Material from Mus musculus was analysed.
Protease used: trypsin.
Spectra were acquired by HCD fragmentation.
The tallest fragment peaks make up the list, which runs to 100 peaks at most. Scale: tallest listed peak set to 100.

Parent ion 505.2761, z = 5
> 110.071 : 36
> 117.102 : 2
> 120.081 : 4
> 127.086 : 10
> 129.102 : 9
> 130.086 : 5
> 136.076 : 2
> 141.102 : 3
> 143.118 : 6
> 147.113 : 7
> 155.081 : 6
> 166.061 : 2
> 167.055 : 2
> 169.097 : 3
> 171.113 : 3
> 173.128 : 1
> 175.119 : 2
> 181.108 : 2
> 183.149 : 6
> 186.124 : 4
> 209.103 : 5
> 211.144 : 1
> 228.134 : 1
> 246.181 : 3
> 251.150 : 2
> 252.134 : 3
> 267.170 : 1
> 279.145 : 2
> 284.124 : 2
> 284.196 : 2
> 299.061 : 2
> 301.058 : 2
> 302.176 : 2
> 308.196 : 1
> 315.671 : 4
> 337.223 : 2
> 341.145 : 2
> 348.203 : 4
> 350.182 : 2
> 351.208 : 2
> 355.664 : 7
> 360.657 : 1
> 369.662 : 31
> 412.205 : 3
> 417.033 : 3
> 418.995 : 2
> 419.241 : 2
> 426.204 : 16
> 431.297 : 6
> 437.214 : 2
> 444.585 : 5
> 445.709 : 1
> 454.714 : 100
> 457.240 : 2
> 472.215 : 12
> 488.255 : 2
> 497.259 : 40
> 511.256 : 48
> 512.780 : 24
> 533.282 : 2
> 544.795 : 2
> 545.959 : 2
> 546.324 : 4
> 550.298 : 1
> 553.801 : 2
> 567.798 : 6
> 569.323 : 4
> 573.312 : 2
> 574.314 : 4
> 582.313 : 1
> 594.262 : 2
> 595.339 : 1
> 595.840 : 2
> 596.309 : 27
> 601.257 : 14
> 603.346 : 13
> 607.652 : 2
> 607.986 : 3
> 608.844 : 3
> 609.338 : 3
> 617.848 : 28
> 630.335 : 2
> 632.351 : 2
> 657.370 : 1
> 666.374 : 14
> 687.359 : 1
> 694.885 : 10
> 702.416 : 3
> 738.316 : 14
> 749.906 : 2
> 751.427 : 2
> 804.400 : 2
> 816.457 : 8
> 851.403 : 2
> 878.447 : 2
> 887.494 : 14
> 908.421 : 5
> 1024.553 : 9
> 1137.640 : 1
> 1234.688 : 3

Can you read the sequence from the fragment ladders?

Precursor neutral mass is 2521.344 Da (m/z 505.2761, charge state 5+).

y ions in order from the C-terminus, measured from water plus a proton (19.018):
y1 147.113: +128.095 = K
y2 246.181: +99.068 = V
y3 431.297: +185.116 = K(+57.02)
y4 546.324: +115.027 = D
y5 603.346: +57.022 = G
y6 702.416: +99.070 = V
y7 816.457: +114.041 = N
y8 887.494: +71.037 = A
y9 1024.553: +137.059 = H
y10 1137.640: +113.087 = L/I
y11 1234.688: +97.048 = P
Last y ion to MH+: 1287.66 = an unassigned stretch

b series, read from the N-terminus, starting from a proton (1.007):
b? 472.215: +471.208 = an unassigned stretch
b? 601.257: +129.042 = E
b? 738.316: +137.059 = H
b? 851.403: +113.087 = L/I
b? 908.421: +57.018 = G

From b 908.421, y 1234.688 and the neutral mass: 380.25 = an unassigned stretch

Together the steps give {471.208}EHLG{380.25}PLHANVGDK[+57.0215]VK, with each open stretch written as its mass. L is written for L/I.

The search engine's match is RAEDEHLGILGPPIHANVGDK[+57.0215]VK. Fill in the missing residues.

The gap of 471.208 is RAED, calculated 471.208.
The gap of 380.25 is ILGP, calculated 380.242.
Peptide mass: 2521.340 Da (calculated).

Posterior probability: 90%
Ions assigned: 110.07: immonium H, 127.09: int(GP-28), 129.10: y1-18, 130.09: y1-17, 143.12: int(LG-28), 147.11: y1, 155.08: int(GP), 171.11: int(LG), 181.11: int(HA-28), 183.15: int(PI-28), 209.10: int(HA), 211.14: int(PI), 246.18: y2, 251.15: int(HL), 252.13: int(GPP), 284.20: int(LGI), 302.18: y5^2, 308.20: int(PPI), 348.20: int(PIH), 360.66: b6-18^2, 369.66: b6^2, 419.24: int(PIHA), 426.20: b7^2, 431.30: y3, 437.21: int(EHLG), 444.59: y12^3, 445.71: b8-18^2, 454.71: b8^2, 457.24: int(VGDK[+57.0215]), 472.22: b4, 511.26: b9^2, 512.78: y9^2, 533.28: int(PIHAN), 545.96: b15^3, 546.32: y4, 567.80: b10^2, 569.32: y10^2, 596.31: b11^2, 601.26: b5, 603.35: y5, 607.65: b17^3, 607.99: b17^3 isotope, 608.84: y11-18^2, 609.34: y11-17^2, 617.85: y11^2, 630.34: int(PPIHAN), 632.35: int(PIHANV), 657.37: y12-18^2, 666.37: y12^2, 694.89: y13^2, 702.42: y6, 738.32: b6, 749.91: b14^2, 751.43: y14^2, 816.46: y7, 851.40: b7, 887.49: y8, 908.42: b8, 1024.55: y9, 1137.64: y10, 1234.69: y11